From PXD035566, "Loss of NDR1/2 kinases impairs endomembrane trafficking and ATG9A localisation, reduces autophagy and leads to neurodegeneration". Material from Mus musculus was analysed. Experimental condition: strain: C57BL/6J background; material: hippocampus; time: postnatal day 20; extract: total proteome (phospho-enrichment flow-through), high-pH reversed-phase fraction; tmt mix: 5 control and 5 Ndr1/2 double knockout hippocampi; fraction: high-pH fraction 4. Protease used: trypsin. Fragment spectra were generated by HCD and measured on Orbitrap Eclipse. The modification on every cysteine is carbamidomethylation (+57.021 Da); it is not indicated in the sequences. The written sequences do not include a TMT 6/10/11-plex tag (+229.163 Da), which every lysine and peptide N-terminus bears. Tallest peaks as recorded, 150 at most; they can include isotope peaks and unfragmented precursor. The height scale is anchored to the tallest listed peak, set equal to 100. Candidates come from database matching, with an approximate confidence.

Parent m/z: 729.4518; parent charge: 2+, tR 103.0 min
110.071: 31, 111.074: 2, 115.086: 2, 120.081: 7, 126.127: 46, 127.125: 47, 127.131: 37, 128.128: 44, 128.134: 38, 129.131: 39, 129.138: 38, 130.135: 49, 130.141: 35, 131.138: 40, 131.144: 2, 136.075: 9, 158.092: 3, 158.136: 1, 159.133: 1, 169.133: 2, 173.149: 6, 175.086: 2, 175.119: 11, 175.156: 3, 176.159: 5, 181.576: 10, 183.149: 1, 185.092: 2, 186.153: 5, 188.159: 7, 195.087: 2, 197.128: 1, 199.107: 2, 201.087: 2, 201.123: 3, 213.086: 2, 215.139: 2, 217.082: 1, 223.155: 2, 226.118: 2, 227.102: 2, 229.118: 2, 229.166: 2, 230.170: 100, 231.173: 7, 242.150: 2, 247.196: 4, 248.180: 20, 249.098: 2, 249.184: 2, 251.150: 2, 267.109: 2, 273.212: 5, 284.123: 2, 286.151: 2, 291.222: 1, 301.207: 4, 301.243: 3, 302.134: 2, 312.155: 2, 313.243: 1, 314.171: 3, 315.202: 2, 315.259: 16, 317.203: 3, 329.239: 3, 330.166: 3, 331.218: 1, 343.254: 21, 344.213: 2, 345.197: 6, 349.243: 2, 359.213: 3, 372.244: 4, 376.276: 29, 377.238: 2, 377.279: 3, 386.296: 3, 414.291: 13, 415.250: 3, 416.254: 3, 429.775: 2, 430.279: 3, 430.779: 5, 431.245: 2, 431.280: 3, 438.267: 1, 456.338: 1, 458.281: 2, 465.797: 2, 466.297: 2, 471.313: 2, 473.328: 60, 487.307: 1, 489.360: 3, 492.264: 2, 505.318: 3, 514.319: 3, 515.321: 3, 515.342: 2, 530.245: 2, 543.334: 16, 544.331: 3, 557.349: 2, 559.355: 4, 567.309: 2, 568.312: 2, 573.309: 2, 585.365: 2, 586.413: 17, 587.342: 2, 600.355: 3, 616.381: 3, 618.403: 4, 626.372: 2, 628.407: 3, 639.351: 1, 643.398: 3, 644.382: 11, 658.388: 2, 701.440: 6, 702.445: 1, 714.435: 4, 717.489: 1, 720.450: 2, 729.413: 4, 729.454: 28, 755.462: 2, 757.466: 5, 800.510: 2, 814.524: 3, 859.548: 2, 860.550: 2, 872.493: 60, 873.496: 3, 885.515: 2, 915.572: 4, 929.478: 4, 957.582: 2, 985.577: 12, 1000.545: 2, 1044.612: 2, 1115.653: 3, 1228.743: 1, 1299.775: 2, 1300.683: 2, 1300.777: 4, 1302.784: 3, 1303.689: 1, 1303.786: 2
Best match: LAETLDIPK, 99%
Modified residues: only the fixed ones; Matched intensity: 72%; Cleavages seen: 8 of 8; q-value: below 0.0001; From protein: MAGE family member E2 (Magee2, Q52KG3); Species: Mus musculus; Order not shown by the fragments: none
Ion assignments: 376.276 y1+, 473.328 y2+, 586.413 y3+, 701.440 y4+, 814.524 y5+, 915.572 y6+, 1044.612 y7+, 1115.653 y8+, 343.254 b1+, 414.291 b2+, 543.334 b3+, 644.382 b4+, 757.466 b5+, 872.493 b6+, 985.577 b7+, 626.372 b4-H2O+, 315.259 a1+, 386.296 a2+, 515.342 a3+, 957.582 a7+, 720.450 p-H2O++, 729.454 p++, 197.128 internal TL-H2O, 201.087 internal AE, 201.123 internal LD-CO, 215.139 internal TL, 229.118 internal LD, 284.123 internal AET-H2O, 302.134 internal AET, 312.155 internal TLD-H2O, 330.166 internal TLD, 230.170 tag ion, 126.127 reporter, 127.125 reporter, 127.131 reporter, 128.128 reporter, 128.134 reporter, 129.131 reporter, 129.138 reporter, 130.135 reporter, 130.141 reporter, 131.138 reporter, 131.144 reporter, 231.173 tag ion M+1, 377.279 y1+ M+1, 702.445 y4+ M+1, 873.496 b6+ M+1